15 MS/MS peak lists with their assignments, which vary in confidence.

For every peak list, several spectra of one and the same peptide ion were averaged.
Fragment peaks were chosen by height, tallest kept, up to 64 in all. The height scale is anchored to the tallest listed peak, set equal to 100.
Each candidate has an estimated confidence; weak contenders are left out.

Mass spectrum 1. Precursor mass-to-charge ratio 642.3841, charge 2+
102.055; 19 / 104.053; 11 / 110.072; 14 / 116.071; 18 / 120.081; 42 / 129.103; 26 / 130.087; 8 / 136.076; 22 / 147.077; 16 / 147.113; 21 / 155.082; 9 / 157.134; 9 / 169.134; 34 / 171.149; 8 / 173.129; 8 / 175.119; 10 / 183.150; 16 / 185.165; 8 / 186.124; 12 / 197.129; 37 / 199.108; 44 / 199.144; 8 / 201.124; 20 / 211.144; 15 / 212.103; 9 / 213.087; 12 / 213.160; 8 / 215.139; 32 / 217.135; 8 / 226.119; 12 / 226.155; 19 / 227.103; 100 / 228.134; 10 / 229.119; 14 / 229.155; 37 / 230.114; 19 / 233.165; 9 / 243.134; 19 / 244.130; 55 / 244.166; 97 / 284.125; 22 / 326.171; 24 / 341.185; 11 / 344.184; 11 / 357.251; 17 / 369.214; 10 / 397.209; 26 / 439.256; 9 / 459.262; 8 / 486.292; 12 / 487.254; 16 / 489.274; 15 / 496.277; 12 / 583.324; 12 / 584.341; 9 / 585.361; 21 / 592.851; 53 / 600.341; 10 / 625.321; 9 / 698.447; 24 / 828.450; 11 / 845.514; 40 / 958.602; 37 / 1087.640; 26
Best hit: VPELFIVELPK
Estimated confidence: 99%
Close rivals: n/a
Share of listed intensity explained: 46%
Fragment annotation: 102.06: imm E, 120.08: imm F, 129.10: y1-H2O, 130.09: y1-NH3, 147.11: y1, 169.13: a2, 197.13: b2, 226.16: y2-H2O, 244.17: y2, 326.17: b3, 357.25: y3, 439.26: b4, 486.29: y4, 487.25: int. PELF, 489.27: int. FIVE, 584.34: y10-NH3^2+, 585.36: y5, 592.85: y10^2+, 600.34: int. PELFI, 698.45: y6, 845.51: y7, 958.60: y8, 1087.64: y9

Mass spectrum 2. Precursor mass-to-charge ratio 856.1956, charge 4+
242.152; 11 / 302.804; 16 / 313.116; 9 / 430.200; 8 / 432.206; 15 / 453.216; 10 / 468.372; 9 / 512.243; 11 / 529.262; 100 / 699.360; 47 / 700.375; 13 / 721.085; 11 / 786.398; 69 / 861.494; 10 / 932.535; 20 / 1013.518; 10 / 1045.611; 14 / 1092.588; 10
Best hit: VTDHPLVVALC[Carbamidomethyl]QAYGKPLVSTSAN[Deamidated]LSGLPPC[Carbamidomethyl]R
Estimated confidence: 85%
Close rivals: n/a
Share of listed intensity explained: 78%
Fragment annotation: 432.21: y3, 453.22: b4, 512.24: y4-NH3, 529.26: y4, 699.36: y6, 700.38: y6 isotope, 786.40: y7, 861.49: b8, 932.54: b9, 1045.61: b10

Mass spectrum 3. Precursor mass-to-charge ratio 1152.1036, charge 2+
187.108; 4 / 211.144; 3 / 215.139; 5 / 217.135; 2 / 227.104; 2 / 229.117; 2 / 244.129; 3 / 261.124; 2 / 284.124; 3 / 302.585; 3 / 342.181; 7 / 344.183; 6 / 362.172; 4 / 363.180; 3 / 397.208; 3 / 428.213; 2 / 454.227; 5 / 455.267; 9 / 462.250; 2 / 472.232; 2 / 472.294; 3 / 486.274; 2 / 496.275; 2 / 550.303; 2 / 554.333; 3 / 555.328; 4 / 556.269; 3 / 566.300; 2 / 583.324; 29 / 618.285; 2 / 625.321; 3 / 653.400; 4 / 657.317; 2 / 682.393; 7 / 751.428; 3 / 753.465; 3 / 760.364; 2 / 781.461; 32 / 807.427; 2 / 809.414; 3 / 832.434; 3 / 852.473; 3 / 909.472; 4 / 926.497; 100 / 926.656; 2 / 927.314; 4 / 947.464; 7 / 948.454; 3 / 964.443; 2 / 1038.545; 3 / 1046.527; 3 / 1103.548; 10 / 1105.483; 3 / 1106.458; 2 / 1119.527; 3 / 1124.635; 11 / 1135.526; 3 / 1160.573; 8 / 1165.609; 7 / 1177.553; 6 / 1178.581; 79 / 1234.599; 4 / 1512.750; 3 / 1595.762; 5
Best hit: VQRVPKDVFMGVDELQVGMR
Estimated confidence: 90%
Close rivals: n/a
Share of listed intensity explained: 9%
Fragment annotation: 363.18: y3, 462.25: y4, 832.43: y7, 947.46: y8, 948.45: y8 isotope, 1038.55: y18^2+, 1046.53: y9, 1103.55: y10, 1234.60: y11, 1595.76: y14

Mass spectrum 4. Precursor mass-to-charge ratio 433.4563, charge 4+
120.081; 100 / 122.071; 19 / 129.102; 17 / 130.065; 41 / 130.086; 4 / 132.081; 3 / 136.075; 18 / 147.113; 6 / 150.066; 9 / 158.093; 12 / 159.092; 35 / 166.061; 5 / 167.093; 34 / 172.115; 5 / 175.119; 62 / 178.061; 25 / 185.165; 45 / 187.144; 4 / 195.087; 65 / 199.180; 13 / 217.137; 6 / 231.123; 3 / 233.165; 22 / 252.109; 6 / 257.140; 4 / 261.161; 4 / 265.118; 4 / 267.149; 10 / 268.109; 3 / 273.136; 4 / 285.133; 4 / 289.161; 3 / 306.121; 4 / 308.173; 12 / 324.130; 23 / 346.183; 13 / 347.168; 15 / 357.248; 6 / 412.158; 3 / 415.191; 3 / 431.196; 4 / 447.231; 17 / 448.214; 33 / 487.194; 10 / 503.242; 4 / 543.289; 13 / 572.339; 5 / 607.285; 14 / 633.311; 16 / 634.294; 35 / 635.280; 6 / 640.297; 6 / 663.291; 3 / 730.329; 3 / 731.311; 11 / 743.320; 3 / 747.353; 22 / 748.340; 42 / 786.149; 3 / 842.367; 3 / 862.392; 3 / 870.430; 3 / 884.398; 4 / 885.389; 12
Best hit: VIGHEYFHNWTGN[Deamidated]R
Estimated confidence: 55%
Close rivals: VIGHEYFHN[Deamidated]WTGNR [45%]
Fragment annotation for the first candidate: 120.08: imm F, 136.08: imm Y, 158.09: y1-NH3, 159.09: imm W, 167.09: int. GH-CO, 175.12: y1, 185.17: a2, 195.09: int. GH, 252.11: int. HN, 257.14: int. FH-CO, 285.13: int. FH, 306.12: int. GHE-H2O, 308.17: int. IGH, 324.13: int. GHE, 347.17: y3, 431.20: y4-NH3, 448.21: y4, 487.19: int. GHEY, 634.29: y5, 730.33: y6-H2O, 731.31: y11^2+, 748.34: y6, 885.39: y7

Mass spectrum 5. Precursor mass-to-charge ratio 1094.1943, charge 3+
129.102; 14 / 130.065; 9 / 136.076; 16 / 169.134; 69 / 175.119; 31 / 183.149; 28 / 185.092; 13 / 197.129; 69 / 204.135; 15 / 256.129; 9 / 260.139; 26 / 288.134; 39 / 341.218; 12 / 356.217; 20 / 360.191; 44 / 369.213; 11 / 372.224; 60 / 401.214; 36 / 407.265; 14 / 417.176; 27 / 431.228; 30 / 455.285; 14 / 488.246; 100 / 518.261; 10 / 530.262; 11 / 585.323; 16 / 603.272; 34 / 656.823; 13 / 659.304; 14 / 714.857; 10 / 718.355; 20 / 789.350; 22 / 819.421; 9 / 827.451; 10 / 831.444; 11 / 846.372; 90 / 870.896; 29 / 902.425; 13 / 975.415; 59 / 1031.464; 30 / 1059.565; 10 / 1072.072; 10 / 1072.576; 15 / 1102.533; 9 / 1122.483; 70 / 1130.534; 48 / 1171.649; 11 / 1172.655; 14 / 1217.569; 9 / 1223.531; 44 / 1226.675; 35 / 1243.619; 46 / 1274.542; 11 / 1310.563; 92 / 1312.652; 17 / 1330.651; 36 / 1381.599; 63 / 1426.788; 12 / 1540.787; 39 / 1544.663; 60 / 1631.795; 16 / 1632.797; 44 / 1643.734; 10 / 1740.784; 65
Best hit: TWELEKDEVISPLPVYASTFEGWDSPER
Estimated confidence: 99%
Close rivals: n/a
Share of listed intensity explained: 77%
Fragment annotation: 136.08: imm Y, 169.13: int. PV-CO, 175.12: y1, 185.09: int. SP, 197.13: int. PV, 260.14: a2, 288.13: b2, 360.19: int. PVY, 401.21: y3, 407.27: int. PLPV, 417.18: b3, 431.23: int. PVYA, 488.25: y4, 518.26: int. PVYAS, 530.26: b4, 603.27: y5, 656.82: b11-H2O^2+, 659.30: b5, 789.35: y6, 819.42: b14^2+, 846.37: y7, 870.90: y15^2+, 902.43: b7, 975.42: y8, 1031.46: b8, 1102.53: a9, 1122.48: y9, 1130.53: b9, 1223.53: y10, 1243.62: b10, 1310.56: y11, 1312.65: b11-H2O, 1330.65: b11, 1381.60: y12, 1540.79: b13, 1544.66: y13, 1643.73: y14, 1740.78: y15

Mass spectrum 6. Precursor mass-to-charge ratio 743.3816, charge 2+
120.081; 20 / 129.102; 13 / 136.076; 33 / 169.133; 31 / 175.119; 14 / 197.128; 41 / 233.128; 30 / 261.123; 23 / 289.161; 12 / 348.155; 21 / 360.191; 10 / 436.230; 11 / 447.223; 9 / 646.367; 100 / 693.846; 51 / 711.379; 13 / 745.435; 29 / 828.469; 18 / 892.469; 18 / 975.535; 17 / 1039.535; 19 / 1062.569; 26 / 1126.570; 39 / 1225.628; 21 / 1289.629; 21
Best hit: VPYSFM[Oxidation]VPIFGGR
Estimated confidence: 99%
Close rivals: n/a
Share of listed intensity explained: 98%
Fragment annotation: 120.08: imm F, 136.08: imm Y, 169.13: a2, 175.12: y1, 197.13: b2, 233.13: int. PY-CO, 261.12: int. PY, 289.16: y3, 348.16: int. PYS, 360.19: b3, 436.23: y4, 447.22: b4, 646.37: y6, 693.85: y12^2+, 711.38: p-CH4SO^2+, 745.44: y7, 828.47: y8-CH4SO, 892.47: y8, 975.54: y9-CH4SO, 1039.54: y9, 1062.57: y10-CH4SO, 1126.57: y10, 1225.63: y11-CH4SO, 1289.63: y11

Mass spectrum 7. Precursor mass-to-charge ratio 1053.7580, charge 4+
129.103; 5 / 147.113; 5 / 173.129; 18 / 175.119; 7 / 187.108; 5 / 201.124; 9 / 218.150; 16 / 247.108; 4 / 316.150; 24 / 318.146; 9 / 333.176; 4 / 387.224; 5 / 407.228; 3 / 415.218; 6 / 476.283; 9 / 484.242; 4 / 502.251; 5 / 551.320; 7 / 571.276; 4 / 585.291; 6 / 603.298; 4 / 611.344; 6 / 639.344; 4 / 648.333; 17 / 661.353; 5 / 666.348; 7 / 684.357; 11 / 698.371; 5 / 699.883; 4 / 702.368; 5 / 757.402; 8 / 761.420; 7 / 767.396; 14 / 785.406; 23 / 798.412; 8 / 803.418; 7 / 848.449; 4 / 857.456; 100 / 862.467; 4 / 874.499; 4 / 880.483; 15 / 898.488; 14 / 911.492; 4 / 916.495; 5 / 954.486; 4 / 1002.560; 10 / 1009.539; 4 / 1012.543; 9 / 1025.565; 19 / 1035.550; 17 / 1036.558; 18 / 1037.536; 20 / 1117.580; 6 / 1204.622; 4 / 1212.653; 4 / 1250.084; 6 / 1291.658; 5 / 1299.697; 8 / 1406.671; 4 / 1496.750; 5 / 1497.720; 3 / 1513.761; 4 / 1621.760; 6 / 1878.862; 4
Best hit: VN[Deamidated]AYNSLIDTFSSLTKYTAVDAGADSQSSSN[Deamidated]GALLGDSTLR
Estimated confidence: 50%
Close rivals: VNAYN[Deamidated]SLIDTFSSLTKYTAVDAGADSQSSSN[Deamidated]GALLGDSTLR [40%]
Fragment annotation for the first candidate: 175.12: y1, 187.11: a2, 316.15: y6-NH3^2+, 476.28: y4, 648.33: y6, 761.42: y7, 874.50: y8, 1002.56: y10, 1117.58: y11, 1204.62: y12, 1291.66: y13

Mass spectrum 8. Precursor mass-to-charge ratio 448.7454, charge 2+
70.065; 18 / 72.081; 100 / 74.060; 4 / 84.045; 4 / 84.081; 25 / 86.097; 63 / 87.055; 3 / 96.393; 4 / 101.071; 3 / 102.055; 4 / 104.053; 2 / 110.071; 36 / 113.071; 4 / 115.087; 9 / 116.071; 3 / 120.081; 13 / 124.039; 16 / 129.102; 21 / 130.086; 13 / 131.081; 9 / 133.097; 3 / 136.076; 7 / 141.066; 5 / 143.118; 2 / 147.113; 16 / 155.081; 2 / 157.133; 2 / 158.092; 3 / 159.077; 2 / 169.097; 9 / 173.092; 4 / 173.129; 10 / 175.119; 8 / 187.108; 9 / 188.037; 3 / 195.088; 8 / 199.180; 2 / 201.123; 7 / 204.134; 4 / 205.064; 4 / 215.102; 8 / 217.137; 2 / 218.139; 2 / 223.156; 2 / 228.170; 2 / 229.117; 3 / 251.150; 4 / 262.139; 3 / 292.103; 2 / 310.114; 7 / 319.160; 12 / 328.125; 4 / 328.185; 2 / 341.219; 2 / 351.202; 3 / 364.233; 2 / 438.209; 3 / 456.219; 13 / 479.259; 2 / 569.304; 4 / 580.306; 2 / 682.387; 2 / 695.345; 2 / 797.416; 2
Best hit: VDLLHGDK
Estimated confidence: 99%
Close rivals: n/a
Share of listed intensity explained: 67%
Fragment annotation: 72.08: imm V, 84.08: imm K-NH3, 86.10: imm L/I, 110.07: imm H, 129.10: y1-H2O, 130.09: y1-NH3, 147.11: y1, 187.11: a2, 195.09: int. HG, 201.12: int. DL-CO, 215.10: b2, 223.16: int. LH-CO, 229.12: int. DL, 251.15: int. LH, 262.14: y2, 310.11: int. HGD, 319.16: y3, 328.19: b3, 364.23: int. LLH, 438.21: y4-H2O, 456.22: y4, 479.26: int. DLLH, 569.30: y5, 682.39: y6, 797.42: y7

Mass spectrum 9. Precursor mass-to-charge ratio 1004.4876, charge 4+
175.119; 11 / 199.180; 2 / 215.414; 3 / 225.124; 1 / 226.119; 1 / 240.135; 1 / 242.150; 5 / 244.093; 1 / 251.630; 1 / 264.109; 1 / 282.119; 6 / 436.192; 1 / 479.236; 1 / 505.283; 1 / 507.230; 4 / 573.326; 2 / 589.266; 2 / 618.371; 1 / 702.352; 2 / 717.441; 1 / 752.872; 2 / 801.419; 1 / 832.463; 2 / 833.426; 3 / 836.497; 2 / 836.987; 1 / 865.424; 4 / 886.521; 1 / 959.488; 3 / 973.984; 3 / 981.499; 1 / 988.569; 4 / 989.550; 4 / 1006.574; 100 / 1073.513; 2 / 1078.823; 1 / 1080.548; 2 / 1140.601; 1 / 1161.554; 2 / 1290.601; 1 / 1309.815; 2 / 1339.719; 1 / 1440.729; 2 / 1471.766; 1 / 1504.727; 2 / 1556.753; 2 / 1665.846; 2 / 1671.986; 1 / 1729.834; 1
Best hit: VM[Oxidation]VVDHQRTAIM[Oxidation]EN[Deamidated]AHLVLSAASFAESDGTVINNEGR
Estimated confidence: 60%
Close rivals: n/a
Fragment annotation: 175.12: y1, 589.27: y5, 702.35: y6, 801.42: y7, 959.49: y9, 981.50: b8, 1161.55: y11, 1290.60: y12

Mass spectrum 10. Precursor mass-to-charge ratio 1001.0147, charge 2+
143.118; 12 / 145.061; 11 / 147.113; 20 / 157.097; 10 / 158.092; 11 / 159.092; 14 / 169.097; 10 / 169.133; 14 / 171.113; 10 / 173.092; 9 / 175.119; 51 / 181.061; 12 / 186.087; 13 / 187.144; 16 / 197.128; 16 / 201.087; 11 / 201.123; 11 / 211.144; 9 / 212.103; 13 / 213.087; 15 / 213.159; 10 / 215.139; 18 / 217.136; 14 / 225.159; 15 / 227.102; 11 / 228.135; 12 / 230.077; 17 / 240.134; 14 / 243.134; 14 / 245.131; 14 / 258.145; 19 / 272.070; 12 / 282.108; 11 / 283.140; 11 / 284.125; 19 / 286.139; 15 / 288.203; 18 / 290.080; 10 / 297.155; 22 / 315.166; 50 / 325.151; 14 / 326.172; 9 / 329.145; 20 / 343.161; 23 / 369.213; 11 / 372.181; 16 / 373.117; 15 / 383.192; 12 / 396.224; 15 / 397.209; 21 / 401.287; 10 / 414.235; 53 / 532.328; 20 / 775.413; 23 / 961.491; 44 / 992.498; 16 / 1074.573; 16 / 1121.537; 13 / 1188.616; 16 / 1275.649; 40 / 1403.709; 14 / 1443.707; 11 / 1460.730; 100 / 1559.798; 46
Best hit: VGN[Deamidated]GIVGQSNIWNEMILR
Estimated confidence: 99%
Close rivals: n/a
Share of listed intensity explained: 59%
Fragment annotation: 143.12: int. GI-CO, 157.10: b2, 158.09: y1-NH3, 159.09: imm W, 171.11: int. GI, 175.12: y1, 186.09: int. GQ, 213.16: int. IV, 217.14: int. MI-CO, 228.14: int. NI, 230.08: int. GN[Deamidated]G, 245.13: int. MI, 286.14: int. N[Deamidated]GI, 288.20: y2, 297.16: int. SNI-H2O, 315.17: int. SNI, 329.15: b4, 343.16: int. GN[Deamidated]GI, 372.18: int. VGQS, 401.29: y3, 532.33: y4, 775.41: y6, 961.49: y7, 992.50: p-NH3^2+, 1074.57: y8, 1188.62: y9, 1275.65: y10, 1403.71: y11, 1443.71: y12-NH3, 1460.73: y12, 1559.80: y13

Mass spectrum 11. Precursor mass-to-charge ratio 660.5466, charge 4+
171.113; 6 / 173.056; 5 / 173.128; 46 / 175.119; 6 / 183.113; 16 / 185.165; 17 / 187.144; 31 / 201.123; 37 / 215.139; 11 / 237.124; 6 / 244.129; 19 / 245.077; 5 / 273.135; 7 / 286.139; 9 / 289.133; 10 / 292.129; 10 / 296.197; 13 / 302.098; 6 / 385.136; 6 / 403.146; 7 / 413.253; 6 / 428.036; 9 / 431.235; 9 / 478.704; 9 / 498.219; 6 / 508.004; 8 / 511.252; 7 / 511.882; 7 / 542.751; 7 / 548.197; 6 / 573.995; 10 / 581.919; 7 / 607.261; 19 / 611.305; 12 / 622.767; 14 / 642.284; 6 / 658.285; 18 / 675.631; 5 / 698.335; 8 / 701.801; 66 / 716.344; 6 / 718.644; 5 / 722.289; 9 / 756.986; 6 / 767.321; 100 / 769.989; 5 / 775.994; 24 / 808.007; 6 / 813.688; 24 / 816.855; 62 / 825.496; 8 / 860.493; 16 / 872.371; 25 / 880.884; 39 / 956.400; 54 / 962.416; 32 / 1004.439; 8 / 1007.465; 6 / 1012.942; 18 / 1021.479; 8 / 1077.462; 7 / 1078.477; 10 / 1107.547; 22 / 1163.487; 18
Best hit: VTLGDETYQVMSAC[Carbamidomethyl]KPHDC[Carbamidomethyl]GSQR
Estimated confidence: 99%
Close rivals: n/a
Share of listed intensity explained: 78%
Fragment annotation: 171.11: int. LG, 173.06: int. GD, 173.13: a2, 175.12: y1, 183.11: b2-H2O, 187.14: int. TL-CO, 201.12: b2, 215.14: int. TL, 245.08: int. DE, 286.14: int. LGD, 289.13: int. C[Carbamidomethyl]K, 292.13: int. YQ, 296.20: b3-H2O, 302.10: int. GDE, 403.15: int. GDET, 478.70: y8^2+, 511.88: y13^3+, 542.75: y9^2+, 607.26: y5, 622.77: y10^2+, 658.29: y11^2+, 675.63: y17^3+, 698.34: b7-H2O, 701.80: y12^2+, 716.34: b7, 718.64: y18^3+, 722.29: y6, 756.99: y19^3+, 767.32: y13^2+, 775.99: y20^3+, 813.69: y21^3+, 816.86: y14^2+, 872.37: y15-NH3^2+, 880.88: y15^2+, 956.40: y8, 962.42: y16^2+, 1007.47: b9, 1012.94: y17^2+, 1077.46: y18^2+, 1163.49: y20^2+

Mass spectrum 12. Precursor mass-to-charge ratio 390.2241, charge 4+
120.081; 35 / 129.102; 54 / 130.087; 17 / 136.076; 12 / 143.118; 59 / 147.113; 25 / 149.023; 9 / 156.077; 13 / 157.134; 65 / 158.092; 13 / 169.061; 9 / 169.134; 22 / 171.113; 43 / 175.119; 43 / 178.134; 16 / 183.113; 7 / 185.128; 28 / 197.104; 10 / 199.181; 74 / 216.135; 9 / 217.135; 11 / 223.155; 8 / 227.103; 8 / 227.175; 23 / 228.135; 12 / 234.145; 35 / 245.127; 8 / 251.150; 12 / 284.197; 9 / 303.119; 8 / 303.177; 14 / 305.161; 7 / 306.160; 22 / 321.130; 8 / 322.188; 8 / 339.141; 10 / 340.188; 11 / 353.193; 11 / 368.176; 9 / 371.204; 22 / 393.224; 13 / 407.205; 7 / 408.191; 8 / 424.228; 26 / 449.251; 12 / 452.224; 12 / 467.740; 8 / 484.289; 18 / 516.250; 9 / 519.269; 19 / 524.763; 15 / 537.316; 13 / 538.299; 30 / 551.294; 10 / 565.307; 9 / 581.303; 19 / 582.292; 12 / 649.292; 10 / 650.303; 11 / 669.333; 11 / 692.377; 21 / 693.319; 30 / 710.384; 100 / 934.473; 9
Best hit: VALLLNSHPELHSK
Estimated confidence: 99%
Close rivals: n/a
Share of listed intensity explained: 44%
Fragment annotation: 129.10: y1-H2O, 130.09: y1-NH3, 143.12: a2, 147.11: y1, 171.11: b2, 216.14: y2-H2O, 234.15: y2, 284.20: b3, 321.13: int. NSH-H2O, 339.14: int. NSH, 340.19: int. PEL, 353.19: y3-H2O, 371.20: y3, 424.23: y7^2+, 452.22: int. LNSH, 467.74: y8^2+, 484.29: y4, 516.25: y9-NH3^2+, 524.76: y9^2+, 581.30: y10^2+, 692.38: y6-H2O, 710.38: y6, 934.47: y8

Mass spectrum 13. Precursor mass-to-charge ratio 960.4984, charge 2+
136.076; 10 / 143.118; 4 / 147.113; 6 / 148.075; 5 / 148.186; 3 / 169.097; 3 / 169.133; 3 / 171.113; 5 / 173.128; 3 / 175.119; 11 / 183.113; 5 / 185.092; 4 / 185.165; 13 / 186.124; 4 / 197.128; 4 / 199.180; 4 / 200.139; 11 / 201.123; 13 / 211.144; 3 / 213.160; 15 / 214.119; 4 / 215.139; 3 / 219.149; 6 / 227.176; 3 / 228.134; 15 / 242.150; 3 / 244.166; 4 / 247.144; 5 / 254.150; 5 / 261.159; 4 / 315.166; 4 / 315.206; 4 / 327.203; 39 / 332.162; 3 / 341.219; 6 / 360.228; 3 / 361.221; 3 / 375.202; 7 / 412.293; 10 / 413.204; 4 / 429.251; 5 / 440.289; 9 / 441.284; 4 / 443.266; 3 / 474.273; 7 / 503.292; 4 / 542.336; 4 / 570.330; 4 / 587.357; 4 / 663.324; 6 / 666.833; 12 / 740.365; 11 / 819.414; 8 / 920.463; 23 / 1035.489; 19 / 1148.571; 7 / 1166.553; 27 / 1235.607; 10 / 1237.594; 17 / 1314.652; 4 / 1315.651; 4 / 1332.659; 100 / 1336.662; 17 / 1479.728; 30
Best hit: VLN[Deamidated]IFPSIDTGVC[Carbamidomethyl]AASVR
Estimated confidence: 99%
Close rivals: n/a
Share of listed intensity explained: 53%
Fragment annotation: 173.13: int. SI-CO, 175.12: y1, 183.11: int. SI-H2O, 185.09: int. PS, 185.17: a2, 201.12: int. SI, 213.16: b2, 261.16: int. IF, 332.16: int. FPS, 361.22: y3, 413.20: int. PSID, 503.29: y5, 570.33: b5-H2O, 663.32: y6, 666.83: y13^2+, 740.37: y14^2+, 819.41: y8, 920.46: y9, 1035.49: y10, 1148.57: y11, 1235.61: y12, 1314.65: y13-H2O, 1315.65: y13-H2O isotope, 1332.66: y13, 1479.73: y14

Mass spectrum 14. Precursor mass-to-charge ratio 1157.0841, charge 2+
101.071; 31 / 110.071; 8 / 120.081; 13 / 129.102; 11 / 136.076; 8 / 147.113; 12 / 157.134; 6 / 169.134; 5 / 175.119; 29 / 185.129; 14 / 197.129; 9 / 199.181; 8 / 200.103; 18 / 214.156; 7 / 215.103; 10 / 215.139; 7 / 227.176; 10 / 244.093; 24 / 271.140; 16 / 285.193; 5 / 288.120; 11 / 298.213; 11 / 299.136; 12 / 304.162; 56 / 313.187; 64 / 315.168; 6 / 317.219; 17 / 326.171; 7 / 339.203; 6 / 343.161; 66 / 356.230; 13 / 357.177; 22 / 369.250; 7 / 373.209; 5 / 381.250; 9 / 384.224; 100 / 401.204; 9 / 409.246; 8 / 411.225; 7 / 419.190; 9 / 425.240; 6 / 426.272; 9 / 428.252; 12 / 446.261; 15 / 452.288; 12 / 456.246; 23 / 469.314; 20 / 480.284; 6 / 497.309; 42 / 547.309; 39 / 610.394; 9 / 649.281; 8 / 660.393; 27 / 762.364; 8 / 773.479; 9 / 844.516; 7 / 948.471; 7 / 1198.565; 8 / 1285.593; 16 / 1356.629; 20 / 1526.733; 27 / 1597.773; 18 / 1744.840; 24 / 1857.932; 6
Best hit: VDQLIFAGLASSYSVLTEDER
Estimated confidence: 99%
Close rivals: n/a
Share of listed intensity explained: 46%
Fragment annotation: 101.07: imm Q, 120.08: imm F, 136.08: imm Y, 175.12: y1, 215.10: b2, 304.16: y2, 313.19: int. AGLA, 315.17: a3, 343.16: b3, 357.18: int. DQL, 419.19: y3, 428.25: a4, 456.25: b4, 649.28: y5, 762.36: y6, 948.47: y8, 1198.57: y10, 1285.59: y11, 1356.63: y12, 1526.73: y14, 1597.77: y15, 1744.84: y16, 1857.93: y17

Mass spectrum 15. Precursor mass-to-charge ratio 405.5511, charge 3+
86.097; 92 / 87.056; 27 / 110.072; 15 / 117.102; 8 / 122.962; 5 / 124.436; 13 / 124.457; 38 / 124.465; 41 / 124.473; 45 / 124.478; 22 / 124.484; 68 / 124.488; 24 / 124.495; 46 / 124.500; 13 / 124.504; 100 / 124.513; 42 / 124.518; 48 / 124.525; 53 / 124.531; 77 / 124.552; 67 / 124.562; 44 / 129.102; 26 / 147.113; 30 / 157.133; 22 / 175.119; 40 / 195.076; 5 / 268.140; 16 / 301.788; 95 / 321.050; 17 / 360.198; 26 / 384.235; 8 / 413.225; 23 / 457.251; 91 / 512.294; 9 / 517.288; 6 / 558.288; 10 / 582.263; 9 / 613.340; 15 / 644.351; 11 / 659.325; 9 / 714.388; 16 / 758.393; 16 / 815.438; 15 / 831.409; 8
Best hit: VQRPYNPNAR
Estimated confidence: 90%
Close rivals: n/a
Share of listed intensity explained: 17%
Fragment annotation: 87.06: imm N, 175.12: y1, 360.20: y3, 384.24: b3, 457.25: y4, 558.29: y9^2+, 644.35: b5, 758.39: b6, 831.41: y7

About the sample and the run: The material is from Escherichia coli. Which fragmentation method? HCD.